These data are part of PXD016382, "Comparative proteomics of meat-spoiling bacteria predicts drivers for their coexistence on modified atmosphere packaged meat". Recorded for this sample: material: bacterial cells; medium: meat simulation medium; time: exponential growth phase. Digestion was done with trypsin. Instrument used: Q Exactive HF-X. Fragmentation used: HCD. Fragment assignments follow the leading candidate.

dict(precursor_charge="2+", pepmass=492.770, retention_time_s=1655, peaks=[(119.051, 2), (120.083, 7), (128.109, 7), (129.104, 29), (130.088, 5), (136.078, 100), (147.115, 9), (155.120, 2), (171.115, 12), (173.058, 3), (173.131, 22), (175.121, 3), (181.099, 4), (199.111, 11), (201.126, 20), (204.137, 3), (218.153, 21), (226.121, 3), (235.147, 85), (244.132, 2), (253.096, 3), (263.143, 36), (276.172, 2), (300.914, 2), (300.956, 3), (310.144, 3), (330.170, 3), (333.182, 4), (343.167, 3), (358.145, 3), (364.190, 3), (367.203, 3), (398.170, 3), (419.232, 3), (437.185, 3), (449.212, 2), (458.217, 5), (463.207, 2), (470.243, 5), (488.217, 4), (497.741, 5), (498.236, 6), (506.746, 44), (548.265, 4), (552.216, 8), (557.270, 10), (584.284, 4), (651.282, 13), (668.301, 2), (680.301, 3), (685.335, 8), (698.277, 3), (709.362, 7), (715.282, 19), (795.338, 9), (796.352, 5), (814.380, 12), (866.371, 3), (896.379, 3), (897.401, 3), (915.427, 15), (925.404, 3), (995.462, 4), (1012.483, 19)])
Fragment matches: 147.12 y1 +K | 204.14 y2 +G | 367.20 y3 +Y | 709.36 y6 +ENV | 419.23 y7²⁺ +K | 276.17 b2 +FK | 129.10 y1-H2O | 130.09 y1-NH3 | 343.17 int. ENV | 120.08 imm. F | 136.08 imm. Y
What it could be:
- FKENVYGK, probability 0.99
PTMs: none | Theoretical neutral mass: 983.5076 Da | Protein: Acetate--CoA ligase (CKN69_03055, A0A7Z8D253) | Position in protein: 383-390 | Species: Carnobacterium divergens | Observed mass: 983.525 Da | Order not fixed by the main ion series: E3-V5
Likely co-fragmented peptide: VYVTPTETNHDAK (3+), giving 218.15 y2 | 263.14 b2 | 333.18 y3 | 470.24 y4 | 584.28 y5 | 685.34 y6 | 814.38 y7 | 915.43 y8 | 1012.48 y9